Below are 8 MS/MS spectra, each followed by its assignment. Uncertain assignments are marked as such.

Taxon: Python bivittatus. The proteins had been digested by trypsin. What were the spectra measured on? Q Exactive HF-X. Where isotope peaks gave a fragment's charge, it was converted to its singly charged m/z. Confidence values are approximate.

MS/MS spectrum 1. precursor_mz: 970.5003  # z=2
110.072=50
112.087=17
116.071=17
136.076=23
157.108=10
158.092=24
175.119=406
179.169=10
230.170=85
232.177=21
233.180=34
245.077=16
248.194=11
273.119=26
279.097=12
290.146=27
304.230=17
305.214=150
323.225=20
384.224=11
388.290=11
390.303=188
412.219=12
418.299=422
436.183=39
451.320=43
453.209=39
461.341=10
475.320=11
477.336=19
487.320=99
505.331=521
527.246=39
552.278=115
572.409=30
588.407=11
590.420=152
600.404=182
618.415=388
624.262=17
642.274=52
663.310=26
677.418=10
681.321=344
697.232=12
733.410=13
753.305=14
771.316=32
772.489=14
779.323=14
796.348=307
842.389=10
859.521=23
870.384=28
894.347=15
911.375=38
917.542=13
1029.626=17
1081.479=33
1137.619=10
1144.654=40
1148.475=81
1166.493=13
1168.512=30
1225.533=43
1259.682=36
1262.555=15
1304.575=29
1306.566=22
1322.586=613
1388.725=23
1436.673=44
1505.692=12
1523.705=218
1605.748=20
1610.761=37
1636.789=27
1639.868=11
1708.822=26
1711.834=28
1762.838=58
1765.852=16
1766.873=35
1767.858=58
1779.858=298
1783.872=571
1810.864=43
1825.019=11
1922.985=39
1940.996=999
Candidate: [TMTpro]-ISIPGSGLDN[Deamidated]EVYDR [0.99]
Mods: a TMTpro tag on the N-terminus and deamidation on N10; Intensity explained: 58%; Bonds covered: 13 of 14; Source protein: Collagen alpha-1(XVIII) chain (COL18A1, A0A9F2WEF8); Taxon: Python bivittatus
Fragment matches:
- 112.087: Imm-R-NH3
- 136.076: Imm-Y
- 157.108: y1-H2O
- 158.092: y1-NH3
- 175.119: y1
- 245.077: int N[Deamidated]E
- 273.119: y2-NH3
- 279.097: int YD
- 290.146: y2
- 305.214: whole tag
- 390.303: a1
- 412.219: int PGSGL
- 418.299: b1
- 436.183: y3-NH3
- 453.209: y3
- 477.336: a2
- 487.320: b2-H2O
- 505.331: b2
- 527.246: int PGSGLD
- 552.278: y4
- 590.420: a3
- 600.404: b3-H2O
- 618.415: b3
- 663.310: y5-H2O
- 681.321: y5
- 772.489: b5
- 779.323: y6-NH3
- 796.348: y6
- 859.521: b6
- 894.347: y7-NH3
- 911.375: y7
- 1029.626: b8
- 1081.479: y9
- 1144.654: b9
- 1168.512: y10
- 1225.533: y11
- 1259.682: b10
- 1304.575: y12-H2O
- 1322.586: y12
- 1388.725: b11

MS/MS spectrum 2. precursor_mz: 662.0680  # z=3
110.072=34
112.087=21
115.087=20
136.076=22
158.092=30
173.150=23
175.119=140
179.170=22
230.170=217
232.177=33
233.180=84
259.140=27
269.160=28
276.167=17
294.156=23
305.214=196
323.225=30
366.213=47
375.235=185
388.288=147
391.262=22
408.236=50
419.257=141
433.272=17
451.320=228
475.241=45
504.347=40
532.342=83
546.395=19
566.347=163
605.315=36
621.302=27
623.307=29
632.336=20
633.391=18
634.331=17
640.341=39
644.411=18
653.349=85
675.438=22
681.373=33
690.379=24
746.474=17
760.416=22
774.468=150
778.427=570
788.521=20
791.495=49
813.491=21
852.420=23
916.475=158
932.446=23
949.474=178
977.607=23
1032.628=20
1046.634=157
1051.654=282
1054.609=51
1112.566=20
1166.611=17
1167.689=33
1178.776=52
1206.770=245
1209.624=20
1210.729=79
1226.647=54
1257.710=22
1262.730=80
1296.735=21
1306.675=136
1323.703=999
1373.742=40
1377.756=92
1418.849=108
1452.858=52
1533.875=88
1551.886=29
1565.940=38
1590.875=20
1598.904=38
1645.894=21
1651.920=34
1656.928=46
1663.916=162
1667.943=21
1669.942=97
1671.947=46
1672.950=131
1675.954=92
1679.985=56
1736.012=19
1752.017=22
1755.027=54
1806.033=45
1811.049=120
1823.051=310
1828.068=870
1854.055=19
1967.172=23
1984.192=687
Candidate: [TMTpro]-NIELK[TMTpro]PN[Deamidated]DK[TMTpro] [0.99]
Mods: a TMTpro tag on the N-terminus, a TMTpro tag on K5, deamidation on N7 and a TMTpro tag on K9; Intensity explained: 33%; Bonds covered: 7 of 8; Source protein: Titin (TTN, A0A9F5I8Y1); Taxon: Python bivittatus
Fragment matches:
- 305.214: whole tag
- 391.262: a1
- 419.257: b1
- 451.320: y1
- 504.347: a2
- 532.342: b2
- 566.347: y2
- 633.391: a3
- 675.438: int ELK[TMTpro]
- 681.373: y3
- 746.474: a4
- 760.416: y4-H2O
- 774.468: b4
- 778.427: y4
- 788.521: int IELK[TMTpro]
- 1178.776: a5
- 1206.770: b5
- 1210.729: y5
- 1418.849: b7
- 1452.858: y7
- 1533.875: b8
- 1565.940: y8
- 1984.192: precursor

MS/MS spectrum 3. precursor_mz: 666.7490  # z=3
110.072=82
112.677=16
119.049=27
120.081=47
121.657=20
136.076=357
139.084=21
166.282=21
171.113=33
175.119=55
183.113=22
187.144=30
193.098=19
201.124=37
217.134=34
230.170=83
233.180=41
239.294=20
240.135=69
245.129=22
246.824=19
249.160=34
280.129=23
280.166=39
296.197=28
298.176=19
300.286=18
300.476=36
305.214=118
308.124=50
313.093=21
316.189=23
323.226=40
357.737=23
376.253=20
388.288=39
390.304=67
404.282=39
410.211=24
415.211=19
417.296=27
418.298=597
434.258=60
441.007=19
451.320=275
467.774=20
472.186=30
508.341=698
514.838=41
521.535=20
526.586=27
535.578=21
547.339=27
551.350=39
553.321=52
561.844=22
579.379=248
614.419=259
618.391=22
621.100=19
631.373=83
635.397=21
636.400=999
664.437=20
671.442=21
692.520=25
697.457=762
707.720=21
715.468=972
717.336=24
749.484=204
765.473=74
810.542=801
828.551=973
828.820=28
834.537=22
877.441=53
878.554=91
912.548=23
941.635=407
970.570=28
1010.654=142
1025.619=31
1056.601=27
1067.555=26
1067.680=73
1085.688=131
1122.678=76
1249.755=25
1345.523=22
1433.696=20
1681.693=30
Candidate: [TMTpro]-IPVTIISGYLGAGK[TMTpro] as its M+1 isotope [0.99]
Mods: a TMTpro tag on the N-terminus and a TMTpro tag on K14; Intensity explained: 79%; Bonds covered: 11 of 13; Source protein: COBW domain-containing protein 1 isoform X1 (CBWD1, A0A9F2N3G0); Taxon: Python bivittatus
Fragment matches:
- 136.076: Imm-Y
- 171.113: int LG
- 183.113: int VT-H2O
- 201.124: int VT
- 280.166: int PVT-H2O
- 298.176: int PVT
- 305.214: whole tag
- 308.124: int SGY
- 390.304: a1
- 418.298: b1
- 451.320: y1
- 508.341: y2
- 579.379: y3
- 614.419: b3
- 618.391: y4-H2O
- 636.400: y4
- 697.457: b4-H2O
- 715.468: b4
- 749.484: y5
- 810.542: b5-H2O
- 828.551: b5
- 912.548: y6
- 941.635: b6
- 1010.654: b7-H2O
- 1056.601: y8
- 1067.680: b8-H2O
- 1085.688: b8

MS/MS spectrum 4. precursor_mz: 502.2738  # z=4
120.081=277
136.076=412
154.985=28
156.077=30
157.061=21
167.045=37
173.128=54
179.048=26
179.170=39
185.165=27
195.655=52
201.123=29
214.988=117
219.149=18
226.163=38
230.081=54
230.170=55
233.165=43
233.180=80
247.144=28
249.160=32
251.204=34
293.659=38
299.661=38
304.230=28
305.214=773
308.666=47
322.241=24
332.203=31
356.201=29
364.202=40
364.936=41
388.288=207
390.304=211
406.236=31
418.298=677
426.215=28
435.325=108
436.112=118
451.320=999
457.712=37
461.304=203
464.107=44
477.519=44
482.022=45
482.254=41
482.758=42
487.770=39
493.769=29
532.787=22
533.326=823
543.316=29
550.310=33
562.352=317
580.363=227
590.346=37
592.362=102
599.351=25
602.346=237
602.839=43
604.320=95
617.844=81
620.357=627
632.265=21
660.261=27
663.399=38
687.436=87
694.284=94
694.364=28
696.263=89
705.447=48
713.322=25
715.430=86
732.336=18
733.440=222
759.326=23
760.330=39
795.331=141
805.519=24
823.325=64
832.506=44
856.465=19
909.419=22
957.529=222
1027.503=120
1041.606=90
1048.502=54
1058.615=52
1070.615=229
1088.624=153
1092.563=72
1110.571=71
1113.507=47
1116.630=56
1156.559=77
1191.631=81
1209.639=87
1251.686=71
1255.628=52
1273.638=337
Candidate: [TMTpro]-LDSLVFLYM[Oxidation]EK[TMTpro] with an aluminium ion in place of three protons (+23.958 Da) (unlocalised) [0.90]
Source protein: Prolargin isoform X1 (PRELP, A0A9F5ITW7); Taxon: Python bivittatus
Fragment matches:
- 120.081: Imm-F
- 136.076: Imm-Y
- 173.128: int SL-CO
- 201.123: int SL
- 219.149: int VF-CO
- 226.163: y1^2
- 247.144: int VF
- 293.659: y2-H2O^2
- 305.214: whole tag
- 390.304: a1
- 418.298: b1
- 451.320: y1
- 457.712: y4^2
- 464.107: int YM[Oxidation]E[Cation:Al]
- 533.326: b2
- 592.362: a3
- 602.346: b3-H2O
- 604.320: y2
- 620.357: b3
- 705.447: a4
- 715.430: b4-H2O
- 733.440: b4
- 832.506: b5
- 1027.503: y5
- 1110.571: y6-CH4SO
- 1156.559: y6-H2O
- 1209.639: y7-CH4SO
- 1255.628: y7-H2O
- 1273.638: y7

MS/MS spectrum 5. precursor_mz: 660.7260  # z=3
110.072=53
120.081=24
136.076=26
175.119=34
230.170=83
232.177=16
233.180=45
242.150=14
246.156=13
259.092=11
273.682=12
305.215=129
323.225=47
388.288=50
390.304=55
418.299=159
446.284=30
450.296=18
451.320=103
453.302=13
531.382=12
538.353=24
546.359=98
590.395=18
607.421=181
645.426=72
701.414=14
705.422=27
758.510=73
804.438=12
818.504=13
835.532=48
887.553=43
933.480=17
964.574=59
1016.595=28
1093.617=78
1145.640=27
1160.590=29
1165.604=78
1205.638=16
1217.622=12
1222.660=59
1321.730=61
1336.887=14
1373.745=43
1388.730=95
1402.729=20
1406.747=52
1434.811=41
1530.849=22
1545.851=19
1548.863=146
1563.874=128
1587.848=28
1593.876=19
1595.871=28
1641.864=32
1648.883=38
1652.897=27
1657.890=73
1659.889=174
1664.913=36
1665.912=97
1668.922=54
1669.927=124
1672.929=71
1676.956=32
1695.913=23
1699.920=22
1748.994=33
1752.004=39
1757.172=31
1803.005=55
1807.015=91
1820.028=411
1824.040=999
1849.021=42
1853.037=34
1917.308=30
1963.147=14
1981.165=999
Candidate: [TMTpro]-LQLVEEVEQ[Deamidated]K[TMTpro]R [0.30]; else [TMTpro]-LQLEVEEVQ[Deamidated]K[TMTpro]R [0.25]; else [TMTpro]-LQLEVEVEQ[Deamidated]K[TMTpro]R [0.15]
These differ by one swap of neighbours.
Fragment matches for the leading candidate:
- 175.119: y1
- 305.215: whole tag
- 390.304: a1
- 418.299: b1
- 546.359: b2
- 590.395: y2-NH3
- 607.421: y2
- 758.510: b4
- 887.553: b5
- 964.574: y5
- 1016.595: b6
- 1093.617: y6
- 1205.638: y7-NH3
- 1222.660: y7
- 1321.730: y8
- 1373.745: b9
- 1434.811: y9
- 1545.851: y10-NH3

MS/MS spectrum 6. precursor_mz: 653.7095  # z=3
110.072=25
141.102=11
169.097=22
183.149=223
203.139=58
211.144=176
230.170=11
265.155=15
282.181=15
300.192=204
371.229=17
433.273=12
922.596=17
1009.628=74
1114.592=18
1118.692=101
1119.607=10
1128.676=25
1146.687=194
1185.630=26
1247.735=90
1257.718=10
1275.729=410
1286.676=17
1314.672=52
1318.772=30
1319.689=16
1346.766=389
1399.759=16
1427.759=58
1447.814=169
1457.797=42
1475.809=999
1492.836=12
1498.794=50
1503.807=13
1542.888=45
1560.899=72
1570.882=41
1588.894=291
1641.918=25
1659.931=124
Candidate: [TMTpro]-QK[TMTpro]GSHEAELAPLA [0.99]
Mods: a TMTpro tag on the N-terminus and a TMTpro tag on K2; Intensity explained: 92%; Bonds covered: 10 of 12; Source protein: Myoglobin (MB, A0A9F2N9H4); Taxon: Python bivittatus
Fragment matches:
- 110.072: Imm-H
- 141.102: int AP-CO
- 169.097: int AP
- 183.149: int PL-CO
- 203.139: y2
- 211.144: int PL
- 282.181: y3-H2O
- 300.192: y3
- 371.229: y4
- 433.273: b1
- 922.596: b3
- 1009.628: b4
- 1118.692: a5
- 1128.676: b5-H2O
- 1146.687: b5
- 1247.735: a6
- 1257.718: b6-H2O
- 1275.729: b6
- 1318.772: a7
- 1346.766: b7
- 1447.814: a8
- 1457.797: b8-H2O
- 1475.809: b8
- 1560.899: a9
- 1570.882: b9-H2O
- 1588.894: b9
- 1641.918: b10-H2O
- 1659.931: b10

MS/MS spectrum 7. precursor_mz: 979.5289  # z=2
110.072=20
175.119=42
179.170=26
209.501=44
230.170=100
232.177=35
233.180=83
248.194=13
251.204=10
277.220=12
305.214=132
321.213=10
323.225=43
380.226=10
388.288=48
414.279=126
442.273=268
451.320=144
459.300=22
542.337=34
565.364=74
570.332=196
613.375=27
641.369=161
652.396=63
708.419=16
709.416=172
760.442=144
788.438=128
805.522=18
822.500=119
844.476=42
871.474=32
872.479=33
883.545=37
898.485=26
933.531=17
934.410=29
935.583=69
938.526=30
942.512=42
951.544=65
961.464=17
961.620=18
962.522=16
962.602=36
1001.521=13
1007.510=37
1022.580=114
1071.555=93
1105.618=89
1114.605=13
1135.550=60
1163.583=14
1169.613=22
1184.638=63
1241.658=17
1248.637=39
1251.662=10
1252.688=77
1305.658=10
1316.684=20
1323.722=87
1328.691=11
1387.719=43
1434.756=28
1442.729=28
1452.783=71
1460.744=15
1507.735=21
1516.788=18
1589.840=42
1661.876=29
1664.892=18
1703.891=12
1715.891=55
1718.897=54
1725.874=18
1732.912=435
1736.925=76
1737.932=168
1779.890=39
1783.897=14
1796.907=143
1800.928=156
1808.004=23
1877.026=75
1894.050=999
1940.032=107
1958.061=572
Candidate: [TMTpro]-HQAFM[Oxidation]AELGSNK[TMTpro] as its M+1 isotope [0.99]
Mods: a TMTpro tag on the N-terminus, oxidation on M5 and a TMTpro tag on K12; Intensity explained: 40%; Bonds covered: 11 of 11; Source protein: Spectrin beta chain (LOC103066834, A0A9F2N7W4); Taxon: Python bivittatus
Fragment matches:
- 110.072: Imm-H
- 305.214: whole tag
- 414.279: a1
- 442.273: b1
- 451.320: y1
- 542.337: a2
- 565.364: y2
- 570.332: b2
- 613.375: a3
- 641.369: b3
- 652.396: y3
- 709.416: y4
- 760.442: a4
- 788.438: b4
- 822.500: y5
- 871.474: b5-CH4SO
- 872.479: b5-CH4SO+i
- 933.531: y6-H2O
- 942.512: b6-CH4SO
- 951.544: y6
- 1022.580: y7
- 1071.555: b7-CH4SO
- 1105.618: y8-CH4SO
- 1135.550: b7
- 1169.613: y8
- 1184.638: b8-CH4SO
- 1241.658: b9-CH4SO
- 1248.637: b8
- 1252.688: y9-CH4SO
- 1305.658: b9
- 1316.684: y9
- 1323.722: y10-CH4SO
- 1328.691: b10-CH4SO
- 1387.719: y10
- 1442.729: b11-CH4SO

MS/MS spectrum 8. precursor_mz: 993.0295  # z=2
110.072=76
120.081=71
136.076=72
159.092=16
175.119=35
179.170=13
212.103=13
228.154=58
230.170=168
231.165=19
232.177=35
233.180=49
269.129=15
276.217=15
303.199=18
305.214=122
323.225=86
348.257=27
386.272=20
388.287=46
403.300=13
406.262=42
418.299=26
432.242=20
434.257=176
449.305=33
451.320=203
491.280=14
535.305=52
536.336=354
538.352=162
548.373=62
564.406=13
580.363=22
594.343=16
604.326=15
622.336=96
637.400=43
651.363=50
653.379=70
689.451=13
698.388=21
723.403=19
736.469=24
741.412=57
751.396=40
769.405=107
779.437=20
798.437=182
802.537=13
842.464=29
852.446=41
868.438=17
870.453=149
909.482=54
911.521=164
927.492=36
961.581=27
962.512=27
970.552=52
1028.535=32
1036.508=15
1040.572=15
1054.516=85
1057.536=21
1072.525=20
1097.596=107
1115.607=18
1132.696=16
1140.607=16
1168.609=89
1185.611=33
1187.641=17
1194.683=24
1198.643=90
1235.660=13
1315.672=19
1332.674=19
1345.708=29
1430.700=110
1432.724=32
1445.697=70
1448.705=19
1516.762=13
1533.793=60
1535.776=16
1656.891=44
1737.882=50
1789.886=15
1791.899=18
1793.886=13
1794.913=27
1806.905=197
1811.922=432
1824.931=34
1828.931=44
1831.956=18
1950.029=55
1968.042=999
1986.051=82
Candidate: [TMTpro]-ETSFTW[Oxidation]LFDSK[TMTpro] [0.90]
Mods: a TMTpro tag on the N-terminus, oxidation on W6 and a TMTpro tag on K11; Intensity explained: 29%; Bonds covered: 10 of 10; Source protein: Myomesin-3 (MYOM3, A0A9F2N3M7); Taxon: Python bivittatus
Fragment matches:
- 120.081: Imm-F
- 159.092: Imm-W
- 305.214: whole tag
- 406.262: a1
- 434.257: b1
- 451.320: y1
- 535.305: b2
- 538.352: y2
- 594.343: a3
- 604.326: b3-H2O
- 622.336: b3
- 653.379: y3
- 741.412: a4
- 751.396: b4-H2O
- 769.405: b4
- 852.446: b5-H2O
- 870.453: b5
- 1054.516: b6-H2O
- 1072.525: b6
- 1097.596: y6-H2O
- 1115.607: y6
- 1185.611: b7
- 1198.643: y7-H2O
- 1332.674: b8
- 1345.708: y8-H2O
- 1533.793: y10-H2O